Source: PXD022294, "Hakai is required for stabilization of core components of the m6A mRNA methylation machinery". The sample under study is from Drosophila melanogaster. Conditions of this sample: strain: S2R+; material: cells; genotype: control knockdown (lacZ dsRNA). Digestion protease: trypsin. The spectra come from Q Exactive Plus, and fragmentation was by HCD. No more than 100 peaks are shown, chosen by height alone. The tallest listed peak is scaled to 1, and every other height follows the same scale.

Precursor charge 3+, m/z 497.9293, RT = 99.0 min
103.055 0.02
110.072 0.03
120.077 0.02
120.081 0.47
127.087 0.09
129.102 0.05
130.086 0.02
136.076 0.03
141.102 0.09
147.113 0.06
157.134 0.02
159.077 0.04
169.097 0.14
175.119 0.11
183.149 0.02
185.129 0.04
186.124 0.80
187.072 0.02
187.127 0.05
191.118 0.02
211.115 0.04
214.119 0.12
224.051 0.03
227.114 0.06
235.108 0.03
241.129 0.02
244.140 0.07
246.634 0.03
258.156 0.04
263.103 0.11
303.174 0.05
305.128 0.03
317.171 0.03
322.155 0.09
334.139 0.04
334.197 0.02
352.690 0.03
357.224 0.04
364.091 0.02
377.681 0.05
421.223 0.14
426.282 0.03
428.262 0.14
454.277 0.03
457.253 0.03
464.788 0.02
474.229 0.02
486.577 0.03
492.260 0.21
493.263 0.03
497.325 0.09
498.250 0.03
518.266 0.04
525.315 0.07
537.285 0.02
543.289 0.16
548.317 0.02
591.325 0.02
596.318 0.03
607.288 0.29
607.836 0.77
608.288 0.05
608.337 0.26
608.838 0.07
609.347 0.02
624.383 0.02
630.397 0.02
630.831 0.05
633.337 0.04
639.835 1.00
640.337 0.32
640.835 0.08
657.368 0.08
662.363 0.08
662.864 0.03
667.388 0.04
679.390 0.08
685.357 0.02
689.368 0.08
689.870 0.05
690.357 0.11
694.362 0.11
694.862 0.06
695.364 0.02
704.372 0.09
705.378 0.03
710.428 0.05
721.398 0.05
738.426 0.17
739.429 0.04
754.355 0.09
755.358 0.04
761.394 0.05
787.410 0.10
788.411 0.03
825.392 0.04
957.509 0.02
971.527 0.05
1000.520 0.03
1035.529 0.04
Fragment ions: 175.119 (y1 +R), 322.155 (y2 +M[Oxidation]), 421.223 (y3 +V), 211.115 (y3²⁺), 492.260 (y4 +A), 246.634 (y4²⁺), 607.288 (y5 +D), 754.355 (y6 +F), 377.681 (y6²⁺), 825.392 (y7 +A), 1035.529 (y9 +PI), 518.266 (y9²⁺), 596.318 (y10²⁺ +R), 639.835 (y11²⁺ +S), 689.368 (y12²⁺ +V), 214.119 (b2 +NV), 457.253 (b4 +SR), 667.388 (b6 +PI), 334.197 (b6²⁺), 738.426 (b7 +A), 1000.520 (b9 +FD), 258.156 (y2-CH4SO), 305.128 (y2-NH3), 357.224 (y3-CH4SO), 428.262 (y4-CH4SO), 543.289 (y5-CH4SO), 690.357 (y6-CH4SO), 761.394 (y7-CH4SO), 971.527 (y9-CH4SO), 607.836 (y11-CH4SO²⁺), 630.831 (y11-H2O²⁺), 657.368 (y12-CH4SO²⁺), 721.398 (b7-NH3), 186.124 (a2), 710.428 (a7), 157.134 (int IA-CO), 159.077 (int DA-CO), 185.129 (int IA), 187.072 (int DA), 235.108 (int FD-CO), 244.140 (int SR), 263.103 (int FD), 334.139 (int AFD), 454.277 (int SRPI), 120.081 (imm F), 187.127 (a2+i), 493.263 (y4+i), 608.288 (y5+i), 608.337 (y11-CH4SO²⁺+i), 608.838 (y11-CH4SO²⁺+2i), 640.337 (y11²⁺+i), 640.835 (y11²⁺+2i), 689.870 (y12²⁺+i), 739.429 (b7+i), 755.358 (y6+i)
Leading candidate: NVSRPIAFDAVM[Oxidation]R, very high, 99%
Mods: oxidation on M12
Elemental formula: C64H106N20O19S
Calculated mass: 1490.7664 Da
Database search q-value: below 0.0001
From protein: Secretory 24CD, isoform C (Sec24CD, M9PC99)
Measured neutral mass: 1490.766 Da